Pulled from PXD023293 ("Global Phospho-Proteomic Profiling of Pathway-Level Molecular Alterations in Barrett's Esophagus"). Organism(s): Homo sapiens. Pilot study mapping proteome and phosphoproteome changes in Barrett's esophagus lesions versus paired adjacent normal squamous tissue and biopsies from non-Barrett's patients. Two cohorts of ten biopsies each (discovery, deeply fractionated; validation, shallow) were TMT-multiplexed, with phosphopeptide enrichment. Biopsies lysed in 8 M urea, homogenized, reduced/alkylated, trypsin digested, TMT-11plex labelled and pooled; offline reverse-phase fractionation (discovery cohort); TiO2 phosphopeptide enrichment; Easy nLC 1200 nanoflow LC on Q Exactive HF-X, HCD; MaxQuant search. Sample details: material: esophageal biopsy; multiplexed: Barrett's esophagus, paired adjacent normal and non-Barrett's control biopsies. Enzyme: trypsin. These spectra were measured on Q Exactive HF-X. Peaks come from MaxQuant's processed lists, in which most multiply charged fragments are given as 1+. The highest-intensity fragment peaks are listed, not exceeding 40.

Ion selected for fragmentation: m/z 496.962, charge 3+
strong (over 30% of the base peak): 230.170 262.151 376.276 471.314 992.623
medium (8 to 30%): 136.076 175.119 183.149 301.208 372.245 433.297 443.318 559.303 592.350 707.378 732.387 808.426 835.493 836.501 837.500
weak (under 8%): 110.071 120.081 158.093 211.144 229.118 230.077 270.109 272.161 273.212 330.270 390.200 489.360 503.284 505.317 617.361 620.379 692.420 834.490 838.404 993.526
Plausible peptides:
  (+42.01)-AK(+229.16)PLTDSEK(+229.16), 0.99
Explained intensity: 36%
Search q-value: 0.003
Protein: Glycogen phosphorylase, brain form (PYGB, P11216)
Protein's organism: Homo sapiens
Fragment assignments: tag ion 230.170, y1 376.276, a2 443.318, b2 471.314, y2 505.317, y3 592.350, y4 707.378, y5 808.426